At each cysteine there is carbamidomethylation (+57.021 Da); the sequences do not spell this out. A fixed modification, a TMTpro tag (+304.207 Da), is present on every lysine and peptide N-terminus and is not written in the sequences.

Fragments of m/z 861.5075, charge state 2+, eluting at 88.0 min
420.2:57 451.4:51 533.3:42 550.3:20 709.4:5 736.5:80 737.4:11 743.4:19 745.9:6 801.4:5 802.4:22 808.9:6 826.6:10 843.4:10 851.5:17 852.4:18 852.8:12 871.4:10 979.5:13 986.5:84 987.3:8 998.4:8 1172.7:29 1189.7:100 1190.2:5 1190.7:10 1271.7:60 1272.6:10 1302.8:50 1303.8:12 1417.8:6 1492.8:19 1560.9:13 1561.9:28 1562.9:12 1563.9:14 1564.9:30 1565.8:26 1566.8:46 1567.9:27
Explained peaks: 451.4 (y1), 550.3 (y2), 736.5 (y3), 851.5 (y4), 979.5 (y5), 1189.7 (y7), 1302.8 (y8), 420.2 (b1), 533.3 (b2), 743.4 (b4), 871.4 (b5), 986.5 (b6), 1172.7 (b7), 1271.7 (b8), 852.4 (p-H2O++), 737.4 (y3 isotope), 987.3 (b6 isotope), 1272.6 (b8 isotope), 1303.8 (y8 isotope)
Best hit: DLPIQDWVK
Chance of being right: 0.99
Next best: none in contention
PTMs: only the fixed ones | Chemical formula: C68[13C]14H130N14[15N]4O21 | Theoretical neutral mass: 1721.0009 Da | Error: -0.3 ppm | Share of listed intensity explained: 68% | Cleavages seen: 7 of 8 | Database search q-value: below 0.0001 | Protein match: Isocitrate dehydrogenase [NADP] (KY5_1371c, A0A291Q3V9) | Residues the ladder does not order: P3-I4

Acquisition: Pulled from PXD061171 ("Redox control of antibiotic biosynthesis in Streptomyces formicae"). Species of origin: Streptomyces formicae. Recorded for this sample: material: whole-cell biomass; medium: SFM agar; time: 5 days growth. The protein sample was treated with trypsin for digestion. Fragment spectra were generated by CID and measured on Orbitrap Eclipse. Fragment masses are of low resolution, good to about 0.5 m/z.